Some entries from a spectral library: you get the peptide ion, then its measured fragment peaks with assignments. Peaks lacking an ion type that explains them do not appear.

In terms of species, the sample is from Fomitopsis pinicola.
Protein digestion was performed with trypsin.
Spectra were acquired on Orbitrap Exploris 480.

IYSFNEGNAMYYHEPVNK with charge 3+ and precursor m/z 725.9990
120.081 21 imm F
129.102 20 y1-H2O
130.086 7 y1-NH3
136.076 100 imm Y
147.113 12 y1
207.113 22 internal-SF-CO
235.106 8 internal-SF
244.093 21 internal-NE
249.160 75 a2
261.155 17 y2
277.155 25 b2
301.114 7 internal-NEG
457.277 28 y4
586.321 12 y5
723.375 11 y6
824.860 8 y14-NH3(2+)
886.443 15 y7
1049.499 10 y8
1180.548 12 y9
1251.596 10 y10
Estimated confidence: firm